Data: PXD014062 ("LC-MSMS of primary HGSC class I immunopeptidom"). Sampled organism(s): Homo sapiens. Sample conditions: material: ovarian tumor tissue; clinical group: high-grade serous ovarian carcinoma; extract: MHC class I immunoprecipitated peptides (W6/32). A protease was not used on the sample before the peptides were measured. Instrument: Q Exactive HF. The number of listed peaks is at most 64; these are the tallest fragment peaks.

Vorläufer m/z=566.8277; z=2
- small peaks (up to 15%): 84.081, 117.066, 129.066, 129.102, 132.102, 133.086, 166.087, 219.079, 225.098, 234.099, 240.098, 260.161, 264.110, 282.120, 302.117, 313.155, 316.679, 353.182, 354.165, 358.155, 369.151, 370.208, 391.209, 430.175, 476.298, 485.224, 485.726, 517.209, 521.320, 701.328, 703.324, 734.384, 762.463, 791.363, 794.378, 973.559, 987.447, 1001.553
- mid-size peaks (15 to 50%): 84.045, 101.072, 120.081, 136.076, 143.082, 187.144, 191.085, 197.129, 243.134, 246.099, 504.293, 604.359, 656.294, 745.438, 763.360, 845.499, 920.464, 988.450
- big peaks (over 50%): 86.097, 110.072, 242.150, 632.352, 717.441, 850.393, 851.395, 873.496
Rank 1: RYALQLQQI
Estimated confidence: 99%
Also possible: none
Modifications: none; Theoretical neutral mass: 1131.6400 Da; Precursor error: +0.7 ppm; Matched intensity: 50%; Bonds covered: 6 of 8; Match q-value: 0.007; Protein: Keratin, type I cytoskeletal 13 (KRT13, P13646); Location: 355-363; Organism: Homo sapiens; Order not shown by the fragments: R1-A3
Annotated peaks:
- 632.35: b5
- 86.10: Imm-L/I
- 873.50: b7
- 242.15: y2-H2O
- 717.44: a6
- 845.50: a7
- 745.44: b6
- 504.29: b4
- 101.07: Imm-Q
- 84.05: Imm-Q-NH3
- 243.13: y2-NH3
- 136.08: Imm-Y
- 604.36: a5
- 316.68: b5^2
- 370.21: y3-H2O
- 132.10: y1
- 973.56: a8
- 1001.55: b8
- 260.16: y2
- 391.21: b3
- 476.30: a4
Looks chimeric with: GSHSMRYFF/2 at m/z 566.26, with y1 166.09, b3 282.12, y2 313.16, b4 369.15, b6 656.29, y5 763.36, y6 850.39, y7 987.45